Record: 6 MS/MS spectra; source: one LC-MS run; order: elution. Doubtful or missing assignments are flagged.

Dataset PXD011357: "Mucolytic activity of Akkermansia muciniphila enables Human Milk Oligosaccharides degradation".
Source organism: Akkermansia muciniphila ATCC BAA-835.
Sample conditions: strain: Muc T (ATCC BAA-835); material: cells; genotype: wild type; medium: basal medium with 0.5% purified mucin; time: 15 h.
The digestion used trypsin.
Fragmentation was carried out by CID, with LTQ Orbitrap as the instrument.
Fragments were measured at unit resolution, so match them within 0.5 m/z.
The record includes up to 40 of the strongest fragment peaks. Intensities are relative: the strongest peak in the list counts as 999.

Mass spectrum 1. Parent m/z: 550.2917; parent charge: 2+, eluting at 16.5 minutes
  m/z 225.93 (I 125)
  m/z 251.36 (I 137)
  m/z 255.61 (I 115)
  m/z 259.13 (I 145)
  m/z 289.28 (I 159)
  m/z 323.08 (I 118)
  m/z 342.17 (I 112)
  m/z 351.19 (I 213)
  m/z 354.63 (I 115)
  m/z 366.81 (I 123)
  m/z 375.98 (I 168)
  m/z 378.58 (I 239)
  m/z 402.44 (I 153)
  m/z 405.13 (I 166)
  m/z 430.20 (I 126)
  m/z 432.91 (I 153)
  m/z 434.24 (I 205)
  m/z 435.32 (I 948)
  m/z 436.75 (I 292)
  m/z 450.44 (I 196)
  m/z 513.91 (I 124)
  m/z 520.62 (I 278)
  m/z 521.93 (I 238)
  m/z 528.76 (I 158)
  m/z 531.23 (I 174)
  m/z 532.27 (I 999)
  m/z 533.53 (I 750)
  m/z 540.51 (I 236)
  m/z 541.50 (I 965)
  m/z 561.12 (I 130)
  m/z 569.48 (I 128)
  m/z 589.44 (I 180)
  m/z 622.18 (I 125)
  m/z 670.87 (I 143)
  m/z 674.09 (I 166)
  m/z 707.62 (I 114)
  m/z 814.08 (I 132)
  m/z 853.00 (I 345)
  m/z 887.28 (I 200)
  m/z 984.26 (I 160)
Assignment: VLETPGVDNR
ID confidence: long shot, 30%
Assignments: 289.28 y2 | 342.17 b3 | 435.32 y8-H2O^2 | 540.51 b5 | 541.50 prec-H2O^2 | 887.28 y8

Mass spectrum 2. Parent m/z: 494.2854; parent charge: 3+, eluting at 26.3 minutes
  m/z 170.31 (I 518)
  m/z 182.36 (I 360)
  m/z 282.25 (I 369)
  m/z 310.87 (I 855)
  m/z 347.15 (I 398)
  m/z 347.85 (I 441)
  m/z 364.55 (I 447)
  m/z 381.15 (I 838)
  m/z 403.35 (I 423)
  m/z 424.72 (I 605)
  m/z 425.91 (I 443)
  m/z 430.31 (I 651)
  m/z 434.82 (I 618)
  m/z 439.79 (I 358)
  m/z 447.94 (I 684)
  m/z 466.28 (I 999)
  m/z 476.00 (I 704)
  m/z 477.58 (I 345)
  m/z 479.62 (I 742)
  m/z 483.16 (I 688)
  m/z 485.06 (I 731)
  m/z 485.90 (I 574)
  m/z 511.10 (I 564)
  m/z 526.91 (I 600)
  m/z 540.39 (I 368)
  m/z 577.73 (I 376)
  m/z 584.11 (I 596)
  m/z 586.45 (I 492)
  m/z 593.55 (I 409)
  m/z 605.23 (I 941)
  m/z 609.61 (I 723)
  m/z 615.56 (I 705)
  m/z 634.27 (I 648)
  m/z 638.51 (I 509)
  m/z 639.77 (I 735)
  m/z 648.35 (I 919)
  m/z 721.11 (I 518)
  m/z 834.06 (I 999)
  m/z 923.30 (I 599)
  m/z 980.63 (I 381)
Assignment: unknown

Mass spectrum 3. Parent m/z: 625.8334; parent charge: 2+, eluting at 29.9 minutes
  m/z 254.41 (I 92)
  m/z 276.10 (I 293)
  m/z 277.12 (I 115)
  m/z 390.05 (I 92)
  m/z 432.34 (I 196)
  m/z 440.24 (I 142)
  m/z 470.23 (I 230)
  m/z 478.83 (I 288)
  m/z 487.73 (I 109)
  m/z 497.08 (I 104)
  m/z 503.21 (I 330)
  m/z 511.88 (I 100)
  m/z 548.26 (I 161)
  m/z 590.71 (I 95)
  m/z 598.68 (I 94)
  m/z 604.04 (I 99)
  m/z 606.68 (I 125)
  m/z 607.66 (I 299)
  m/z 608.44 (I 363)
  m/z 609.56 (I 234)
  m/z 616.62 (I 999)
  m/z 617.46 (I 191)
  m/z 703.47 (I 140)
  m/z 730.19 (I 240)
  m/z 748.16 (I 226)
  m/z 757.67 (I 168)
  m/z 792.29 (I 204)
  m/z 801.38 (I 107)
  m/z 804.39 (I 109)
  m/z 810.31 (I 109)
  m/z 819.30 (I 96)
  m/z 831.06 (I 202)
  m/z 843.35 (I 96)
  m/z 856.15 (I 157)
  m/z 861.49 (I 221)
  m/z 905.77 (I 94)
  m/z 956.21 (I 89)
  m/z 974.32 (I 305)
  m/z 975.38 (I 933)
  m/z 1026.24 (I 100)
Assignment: YILLSDSFHR
ID confidence: toss-up, 60%
Assignments: 390.05 b3 | 487.73 y8^2 | 503.21 b4 | 616.62 prec-H2O^2 | 730.19 y6-H2O | 748.16 y6 | 792.29 b7 | 843.35 y7-H2O | 861.49 y7 | 974.32 y8

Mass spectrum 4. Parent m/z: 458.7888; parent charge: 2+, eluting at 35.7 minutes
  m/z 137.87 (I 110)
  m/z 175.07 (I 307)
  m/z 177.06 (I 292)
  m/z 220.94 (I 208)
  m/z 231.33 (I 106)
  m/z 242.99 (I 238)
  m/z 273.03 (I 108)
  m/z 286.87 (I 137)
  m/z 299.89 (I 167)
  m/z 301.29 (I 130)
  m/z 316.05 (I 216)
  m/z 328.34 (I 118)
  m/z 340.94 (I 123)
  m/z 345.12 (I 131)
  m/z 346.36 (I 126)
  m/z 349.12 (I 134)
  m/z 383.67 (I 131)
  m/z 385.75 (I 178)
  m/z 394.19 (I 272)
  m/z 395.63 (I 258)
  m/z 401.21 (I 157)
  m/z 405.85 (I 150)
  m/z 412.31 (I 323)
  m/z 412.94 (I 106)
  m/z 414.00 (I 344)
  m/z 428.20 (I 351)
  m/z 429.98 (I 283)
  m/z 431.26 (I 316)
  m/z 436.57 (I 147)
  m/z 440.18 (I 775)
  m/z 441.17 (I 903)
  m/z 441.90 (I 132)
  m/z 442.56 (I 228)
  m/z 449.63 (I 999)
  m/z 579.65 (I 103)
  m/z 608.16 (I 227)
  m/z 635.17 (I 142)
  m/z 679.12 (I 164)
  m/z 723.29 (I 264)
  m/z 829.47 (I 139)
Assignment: unassigned

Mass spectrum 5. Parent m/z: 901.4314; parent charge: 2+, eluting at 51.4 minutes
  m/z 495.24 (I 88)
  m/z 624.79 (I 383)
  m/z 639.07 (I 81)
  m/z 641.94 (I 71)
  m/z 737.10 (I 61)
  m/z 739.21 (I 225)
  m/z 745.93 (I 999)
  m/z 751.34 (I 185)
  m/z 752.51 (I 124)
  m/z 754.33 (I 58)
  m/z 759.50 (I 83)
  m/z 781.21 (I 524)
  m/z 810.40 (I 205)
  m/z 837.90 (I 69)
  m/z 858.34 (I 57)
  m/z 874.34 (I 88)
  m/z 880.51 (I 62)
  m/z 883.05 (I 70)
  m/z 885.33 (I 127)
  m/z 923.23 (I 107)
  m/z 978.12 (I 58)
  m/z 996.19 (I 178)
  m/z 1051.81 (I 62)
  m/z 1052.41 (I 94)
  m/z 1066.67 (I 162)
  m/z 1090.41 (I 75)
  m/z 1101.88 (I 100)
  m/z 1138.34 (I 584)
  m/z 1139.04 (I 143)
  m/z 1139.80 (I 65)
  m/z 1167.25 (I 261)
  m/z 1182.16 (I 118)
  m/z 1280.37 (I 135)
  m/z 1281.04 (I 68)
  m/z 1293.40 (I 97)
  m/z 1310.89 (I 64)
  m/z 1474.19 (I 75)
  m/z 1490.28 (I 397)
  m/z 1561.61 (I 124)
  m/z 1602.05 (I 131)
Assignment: AC[Carbamidomethyl]YMAHFFSLVGKDR
ID confidence: toss-up, 50%
Assignments: 639.07 y11^2

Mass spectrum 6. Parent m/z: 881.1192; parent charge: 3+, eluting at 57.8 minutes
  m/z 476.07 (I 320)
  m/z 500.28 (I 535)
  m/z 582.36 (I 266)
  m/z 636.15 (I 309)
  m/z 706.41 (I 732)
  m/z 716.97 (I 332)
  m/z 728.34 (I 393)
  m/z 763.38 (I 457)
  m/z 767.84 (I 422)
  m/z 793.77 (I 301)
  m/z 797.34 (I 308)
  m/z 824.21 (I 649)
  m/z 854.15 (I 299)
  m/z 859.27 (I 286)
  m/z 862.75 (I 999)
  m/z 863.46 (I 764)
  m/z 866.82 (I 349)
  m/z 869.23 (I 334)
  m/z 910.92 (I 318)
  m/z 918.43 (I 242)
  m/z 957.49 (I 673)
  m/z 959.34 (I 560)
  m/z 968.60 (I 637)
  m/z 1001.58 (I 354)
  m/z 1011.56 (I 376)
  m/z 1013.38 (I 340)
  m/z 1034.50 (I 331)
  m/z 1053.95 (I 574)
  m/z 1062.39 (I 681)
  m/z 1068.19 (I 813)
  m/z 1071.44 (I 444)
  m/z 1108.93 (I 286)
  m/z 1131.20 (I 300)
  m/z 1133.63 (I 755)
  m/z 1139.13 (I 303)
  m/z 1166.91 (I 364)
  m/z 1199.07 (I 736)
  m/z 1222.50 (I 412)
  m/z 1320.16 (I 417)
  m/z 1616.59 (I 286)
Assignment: no confident match